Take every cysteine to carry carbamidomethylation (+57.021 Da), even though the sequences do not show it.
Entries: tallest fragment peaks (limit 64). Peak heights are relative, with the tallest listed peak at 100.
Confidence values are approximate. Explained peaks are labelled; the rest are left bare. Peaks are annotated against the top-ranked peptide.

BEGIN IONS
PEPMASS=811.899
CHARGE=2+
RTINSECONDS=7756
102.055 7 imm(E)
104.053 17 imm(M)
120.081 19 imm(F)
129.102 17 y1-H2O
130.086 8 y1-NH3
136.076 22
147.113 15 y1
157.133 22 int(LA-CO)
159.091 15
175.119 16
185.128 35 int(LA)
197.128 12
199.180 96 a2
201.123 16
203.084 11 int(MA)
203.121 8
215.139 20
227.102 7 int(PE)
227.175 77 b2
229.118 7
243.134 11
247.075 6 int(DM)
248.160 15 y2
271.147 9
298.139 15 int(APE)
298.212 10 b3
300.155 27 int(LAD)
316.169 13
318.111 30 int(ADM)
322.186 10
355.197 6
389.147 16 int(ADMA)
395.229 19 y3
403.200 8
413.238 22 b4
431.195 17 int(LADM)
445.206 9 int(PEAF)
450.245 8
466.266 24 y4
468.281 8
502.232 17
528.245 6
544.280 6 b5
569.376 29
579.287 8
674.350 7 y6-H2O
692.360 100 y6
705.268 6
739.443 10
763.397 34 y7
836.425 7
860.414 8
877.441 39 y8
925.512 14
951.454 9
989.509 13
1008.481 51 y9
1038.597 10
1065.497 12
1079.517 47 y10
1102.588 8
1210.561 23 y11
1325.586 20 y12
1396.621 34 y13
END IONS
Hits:
- ILADMAMNAPEAFTK | 0.99
Monoisotopic mass: 1621.7844 Da; Intensity explained: 72%; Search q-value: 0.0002; Neutral mass: 1621.783 Da; Order not fixed by the main ion series: P10-E11
Likely interfering peptide: ELEWNDSAVEGAFR, charge 2, m/z 811.88; its peaks: y1 (175.119); b2 (243.134); y2 (322.186); y4 (450.245); y5 (579.287); y8 (836.425); y9 (951.454); y10 (1065.497)

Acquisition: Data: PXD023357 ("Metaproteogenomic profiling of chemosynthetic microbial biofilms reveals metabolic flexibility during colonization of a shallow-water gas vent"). Experimental condition: organism: microbial mat metagenome (Epsilon- and Gammaproteobacteria); material: filamentous microbial biofilm; setting: shallow-water marine gas vent, about 3 m depth; extract: total protein, Laemmli buffer and urea, in-gel trypsin digest; method: label-free nanoLC-MS/MS, C18, Q Exactive HF, data-dependent acquisition. Proteolysis: trypsin.